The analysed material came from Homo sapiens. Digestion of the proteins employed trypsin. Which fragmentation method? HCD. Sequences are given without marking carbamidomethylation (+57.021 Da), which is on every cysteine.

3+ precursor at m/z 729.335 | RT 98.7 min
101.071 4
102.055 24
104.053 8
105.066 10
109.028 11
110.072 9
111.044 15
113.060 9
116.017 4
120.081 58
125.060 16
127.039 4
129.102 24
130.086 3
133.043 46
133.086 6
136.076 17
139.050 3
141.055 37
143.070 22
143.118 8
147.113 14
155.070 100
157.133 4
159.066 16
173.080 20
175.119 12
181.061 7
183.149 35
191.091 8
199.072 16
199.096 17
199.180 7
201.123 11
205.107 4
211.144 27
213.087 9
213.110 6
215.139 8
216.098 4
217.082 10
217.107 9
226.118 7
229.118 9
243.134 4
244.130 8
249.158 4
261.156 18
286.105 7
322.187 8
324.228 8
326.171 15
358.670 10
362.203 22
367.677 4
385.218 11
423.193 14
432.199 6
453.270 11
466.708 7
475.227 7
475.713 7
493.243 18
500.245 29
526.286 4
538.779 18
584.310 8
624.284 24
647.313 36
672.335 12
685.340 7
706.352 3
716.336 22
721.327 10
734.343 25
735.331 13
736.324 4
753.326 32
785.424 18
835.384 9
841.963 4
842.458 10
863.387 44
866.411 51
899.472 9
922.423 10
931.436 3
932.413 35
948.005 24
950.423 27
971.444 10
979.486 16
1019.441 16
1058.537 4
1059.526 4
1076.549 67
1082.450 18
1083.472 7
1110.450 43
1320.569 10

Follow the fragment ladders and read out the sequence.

The neutral mass is 2184.983 Da for the 3+ precursor at m/z 729.335.

Reading the y ions from the C-terminus, with water plus a proton (19.018) as the start:
y1 147.113: +128.095 = K
y2 261.156: +114.043 = N
y3 362.203: +101.047 = T
y4 493.243: +131.040 = M
y5 624.284: +131.041 = M
y6 753.326: +129.042 = E
y7 866.411: +113.085 = L/I
y8 979.486: +113.075 = L/I
y9 1076.549: +97.063 = P
Gap between the last y ion and the whole peptide (MH+): 1109.44 = a stretch of undetermined residues

Stepping through the b ions from the N-terminus, beginning from a proton (1.007):
b 385.218: +384.211 = a stretch of undetermined residues
b 500.245: +115.027 = D
b 647.313: +147.068 = F
b 734.343: +87.030 = S
b 863.387: +129.044 = E
b 950.423: +87.036 = S
b 1110.450: +160.027 = C(+57.02)

These steps get as far as <384.211>DFSESCPLLEMMTNK, leaving the gaps open. Mass does not tell L from I, so L stands for either.

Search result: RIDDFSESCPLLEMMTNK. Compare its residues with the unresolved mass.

- RID: calculated 384.212, observed 384.211
Whole peptide: calculated 2184.985 Da, measured 2184.983.

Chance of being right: 0.99
Peak assignments: 147.113 (y1), 261.156 (y2), 362.203 (y3), 493.243 (y4), 624.284 (y5), 753.326 (y6), 866.411 (y7), 979.486 (y8), 1076.549 (y9), 538.779 (y9++), 385.218 (b3), 500.245 (b4), 647.313 (b5), 734.343 (b6), 367.677 (b6++), 863.387 (b7), 432.199 (b7++), 950.423 (b8), 475.713 (b8++), 1110.450 (b9), 129.102 (y1-H2O), 130.086 (y1-NH3), 244.130 (y2-NH3), 475.227 (y4-H2O), 1058.537 (y9-H2O), 1059.526 (y9-NH3), 716.336 (b6-H2O), 358.670 (b6-H2O++), 423.193 (b7-H2O++), 932.413 (b8-H2O), 466.708 (b8-H2O++), 706.352 (a6), 922.423 (a8), 1082.450 (a9), 183.149 (int(PL-CO)), 199.072 (int(SE-H2O)), 201.123 (int(ID-CO)), 211.144 (int(PL)), 215.139 (int(LE-CO)), 216.098 (int(TN)), 217.082 (int(SE)), 229.118 (int(ID)), 243.134 (int(LE)), 324.228 (int(PLL)), 453.270 (int(PLLE)), 584.310 (int(PLLEM)), 102.055 (E immonium), 104.053 (M immonium), 120.081 (F immonium), 133.043 (C(cam) immonium)